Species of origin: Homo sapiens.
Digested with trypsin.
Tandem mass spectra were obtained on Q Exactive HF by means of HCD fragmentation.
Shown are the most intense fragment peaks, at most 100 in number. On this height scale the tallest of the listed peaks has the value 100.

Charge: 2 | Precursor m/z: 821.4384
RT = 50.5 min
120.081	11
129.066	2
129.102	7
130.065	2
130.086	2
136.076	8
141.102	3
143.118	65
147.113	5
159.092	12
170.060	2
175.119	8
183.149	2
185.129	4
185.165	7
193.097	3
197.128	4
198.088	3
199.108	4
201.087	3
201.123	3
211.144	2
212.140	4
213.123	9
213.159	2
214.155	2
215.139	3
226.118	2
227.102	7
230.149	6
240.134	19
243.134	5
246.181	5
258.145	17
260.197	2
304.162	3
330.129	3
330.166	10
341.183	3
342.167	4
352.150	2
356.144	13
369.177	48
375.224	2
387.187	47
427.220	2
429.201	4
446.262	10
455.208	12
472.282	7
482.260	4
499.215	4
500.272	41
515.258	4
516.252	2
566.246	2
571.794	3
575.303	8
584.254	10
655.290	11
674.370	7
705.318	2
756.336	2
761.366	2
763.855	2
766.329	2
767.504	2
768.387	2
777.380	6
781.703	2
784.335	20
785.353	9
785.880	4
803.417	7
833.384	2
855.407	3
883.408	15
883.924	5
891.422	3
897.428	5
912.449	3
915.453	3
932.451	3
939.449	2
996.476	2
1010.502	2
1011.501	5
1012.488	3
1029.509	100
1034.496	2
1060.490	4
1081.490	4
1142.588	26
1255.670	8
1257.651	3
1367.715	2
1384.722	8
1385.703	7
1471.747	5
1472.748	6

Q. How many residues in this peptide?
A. A total of 14 residues.

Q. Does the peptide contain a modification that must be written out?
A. Yes. Modification(s): carbamidomethylation on the N-terminus.

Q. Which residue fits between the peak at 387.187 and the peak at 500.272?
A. A difference of 113.085 is observed; it matches leucine or isoleucine (L/I), residue mass 113.084.

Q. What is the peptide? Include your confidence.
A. (+57.02)-LSELLPEEVEAEVK (90%)

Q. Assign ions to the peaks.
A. y1-H2O at 129.102; y1-NH3 at 130.086; a1 at 143.118; y1 at 147.113; int LP-CO at 183.149; int PE-CO at 199.108; int EA at 201.087; int LP at 211.144; int EL-CO at 215.139; int PE at 227.102; a2 at 230.149; b2-H2O at 240.134; int EL at 243.134; y2 at 246.181; b2 at 258.145; int EAE at 330.129; int SEL at 330.166; int PEE at 356.144; b3-H2O at 369.177; y3 at 375.224; b3 at 387.187; int EVEA at 429.201; y4 at 446.262; b4-H2O at 482.260; b4 at 500.272; y9++ at 515.258; y5 at 575.303; int PEEVE at 584.254; int PEEVEA at 655.290; y6 at 674.370; y7 at 803.417; y8 at 932.451; y9-H2O at 1011.501; y9-NH3 at 1012.488; y9 at 1029.509; y10 at 1142.588; y11 at 1255.670; y12 at 1384.722; y13 at 1471.747; y13 isotope at 1472.748